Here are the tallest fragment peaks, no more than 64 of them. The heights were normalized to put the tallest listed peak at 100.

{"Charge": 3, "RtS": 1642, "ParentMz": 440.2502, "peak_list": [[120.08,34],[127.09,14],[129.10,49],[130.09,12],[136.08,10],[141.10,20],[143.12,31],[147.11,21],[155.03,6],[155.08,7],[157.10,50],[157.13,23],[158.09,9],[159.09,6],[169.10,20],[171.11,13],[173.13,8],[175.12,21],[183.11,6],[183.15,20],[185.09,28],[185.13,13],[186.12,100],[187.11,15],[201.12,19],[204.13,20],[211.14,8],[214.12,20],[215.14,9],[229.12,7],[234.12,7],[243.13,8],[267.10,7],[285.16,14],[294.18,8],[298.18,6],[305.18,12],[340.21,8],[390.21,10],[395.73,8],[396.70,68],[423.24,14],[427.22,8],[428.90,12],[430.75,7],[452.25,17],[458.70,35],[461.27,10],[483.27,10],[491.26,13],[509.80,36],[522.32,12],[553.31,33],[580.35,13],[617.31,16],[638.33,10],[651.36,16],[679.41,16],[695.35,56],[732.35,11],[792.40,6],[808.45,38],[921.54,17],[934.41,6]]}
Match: NVSPIEVKFTGK
Confidence: confident
Molecular formula: C60H99N15O18
Cleavages seen: 10 of 11
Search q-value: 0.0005
Neutral mass: 1317.729 Da
Order taken from the database: N1-V2
Explained peaks: y_1+ = 147.11 | y_2+ = 204.13 | y_3+ = 305.18 | y_4+ = 452.25 | y_5+ = 580.35 | y_6+ = 679.41 | y_6++ = 340.21 | y_7+ = 808.45 | y_8+ = 921.54 | y_8++ = 461.27 | y_9++ = 509.80 | y_10++ = 553.31 | b_2+ = 214.12 | y_1-H2O+ = 129.10 | y_1-NH3+ = 130.09 | y_2-NH3+ = 187.11 | y_7-H2O++ = 395.73 | a_2+ = 186.12 | int. SPI = 298.18 | int. SPIE = 427.22 | F immonium = 120.08

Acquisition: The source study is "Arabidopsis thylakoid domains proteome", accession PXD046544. The sample originates from Arabidopsis thaliana. Conditions of this sample: strain: Col-0; genotype: wild type; material: thylakoid grana fraction. Digestion protease: trypsin. Tandem mass spectra were obtained on Q Exactive by means of HCD fragmentation.